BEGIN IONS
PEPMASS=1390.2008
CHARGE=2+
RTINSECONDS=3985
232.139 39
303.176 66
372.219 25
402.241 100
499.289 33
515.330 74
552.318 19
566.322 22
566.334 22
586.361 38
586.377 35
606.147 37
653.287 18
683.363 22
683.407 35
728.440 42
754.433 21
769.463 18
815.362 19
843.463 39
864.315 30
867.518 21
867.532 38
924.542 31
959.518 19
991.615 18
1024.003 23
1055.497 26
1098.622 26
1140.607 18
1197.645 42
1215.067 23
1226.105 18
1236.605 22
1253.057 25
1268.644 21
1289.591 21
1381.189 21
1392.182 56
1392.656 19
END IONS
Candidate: VAGTAVALALGGGGDGDEAGPAEDAAALVAGR
Est. probability: 99%
Mods: none
Molecular formula: C116H191N35O44
Calculated monoisotopic mass: 2778.3784 Da
Precursor error: +3.1 ppm
Matched intensity: 56%
Order taken from the database: V1-T4, A5-V6, A7-L8, G12-E18, P21-E23, G31-R32
Annotation: {"y2": 232.14, "y3": 303.18, "y4": 402.24, "b6": 499.29, "y5": 515.33, "b7-H2O": 552.32, "y6": 586.36, "b8": 683.41, "y8": 728.44, "b9": 754.43, "y9": 843.46, "b10": 867.53, "b11": 924.54, "y12": 1140.61, "y13": 1197.65, "y28^2": 1226.11, "y14": 1268.64, "precursor-H2O^2": 1381.19}

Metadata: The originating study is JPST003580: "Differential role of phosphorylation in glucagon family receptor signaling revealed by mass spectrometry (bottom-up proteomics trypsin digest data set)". The sample was prepared from Homo sapiens. Conditions of this sample: strain: FreeStyle 293-F; material: cells; treatment: biotinylated GCGR agonist; dose: 1 µM; time: 10 min. Digestion protease: trypsin.